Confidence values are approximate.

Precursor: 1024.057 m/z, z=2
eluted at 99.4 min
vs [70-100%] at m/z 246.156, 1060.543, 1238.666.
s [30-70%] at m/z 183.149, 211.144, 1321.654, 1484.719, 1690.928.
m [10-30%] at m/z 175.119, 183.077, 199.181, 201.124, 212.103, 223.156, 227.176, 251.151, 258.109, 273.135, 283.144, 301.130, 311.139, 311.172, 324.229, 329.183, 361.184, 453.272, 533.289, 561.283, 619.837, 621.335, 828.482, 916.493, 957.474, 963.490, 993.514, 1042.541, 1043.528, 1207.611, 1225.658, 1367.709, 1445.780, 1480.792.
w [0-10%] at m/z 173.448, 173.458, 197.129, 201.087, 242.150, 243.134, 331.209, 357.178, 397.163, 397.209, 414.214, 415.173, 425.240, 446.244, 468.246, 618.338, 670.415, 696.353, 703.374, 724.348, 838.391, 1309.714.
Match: EAGVPILEPVGGHAVFLDAR, probability 0.99
Modified residues: none
Bonds covered: 11 of 19
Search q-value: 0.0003
Protein match: Tyrosine phenol-lyase (tpl, Q8RHM6)
Neutral mass: 2046.099 Da
What each peak is:
1238.666,y12
246.156,y2
1690.928,y16
453.272,internal PILE
175.119,y1
1042.541,y10
619.837,y12^2
258.109,b3
324.229,internal PIL
1367.709,y13
311.172,internal PVGG
183.077,b2-H2O
1480.792,y14
361.184,y3
329.183,a4
621.335,y5
201.087,b2
703.374,y6-NH3
357.178,b4
Another precursor seems to contribute: FYLHYNFPPYSVGEVGR, 2+, precursor 1023.00. Ions: b2 311.139, y3 331.209, b4 561.283, b5 724.348, b6 838.391, y9 963.490, y10 1060.543, y11 1207.611, y12 1321.654, y13 1484.719

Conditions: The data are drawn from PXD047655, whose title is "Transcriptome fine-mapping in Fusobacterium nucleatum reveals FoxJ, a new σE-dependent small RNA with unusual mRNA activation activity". In terms of species, the sample is from Fusobacterium nucleatum subsp. nucleatum ATCC 23726. Recorded for this sample: strain: ATCC 23726; material: cells; genome: NZ_CP028109.1. The enzyme used for digestion was trypsin. MS instrument: Orbitrap Fusion | fragmentation: HCD.